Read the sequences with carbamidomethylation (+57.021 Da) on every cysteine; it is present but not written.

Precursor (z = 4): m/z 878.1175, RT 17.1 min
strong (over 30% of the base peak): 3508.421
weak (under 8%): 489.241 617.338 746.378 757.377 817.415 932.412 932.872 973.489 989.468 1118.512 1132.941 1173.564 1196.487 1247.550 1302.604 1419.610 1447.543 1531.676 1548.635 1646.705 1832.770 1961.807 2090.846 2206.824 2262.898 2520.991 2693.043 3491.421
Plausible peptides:
#1 RRPGVEYDAEEGGDDGEEEGDEEGDAEKANER | 90%
PTMs: none
Bond coverage: 15 of 31
Source protein: AB hydrolase-1 domain-containing protein (SMACR_09322, A0A8S8ZMF7)
Location: 132-163
Taxon: Sordaria macrospora
Fragment matches: y4 489.241 | y5 617.338 | y6 746.378 | y7 817.415 | b8 973.489 | y9 989.468 | y10 1118.512 | b10 1173.564 | b22++ 1196.487 | y11 1247.550 | b11 1302.604 | y13 1419.610 | b14 1531.676 | y14 1548.635 | b15 1646.705 | b17 1832.770 | b18 1961.807 | b19 2090.846 | b21 2262.898 | b23 2520.991 | b25 2693.043

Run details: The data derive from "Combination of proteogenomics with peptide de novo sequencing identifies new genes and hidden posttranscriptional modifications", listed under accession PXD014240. Taxonomy: Sordaria macrospora. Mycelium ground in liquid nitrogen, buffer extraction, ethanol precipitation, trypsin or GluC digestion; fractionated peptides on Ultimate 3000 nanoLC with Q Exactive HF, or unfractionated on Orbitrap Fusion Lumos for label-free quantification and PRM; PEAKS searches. Recorded for this sample: strain: R19027 (wild type); genotype: wild type; genome: PRJNA391581; material: mycelium; time: 7 days; medium: BMM liquid medium; method: trypsin digestion, pH 8. Proteins were digested with trypsin.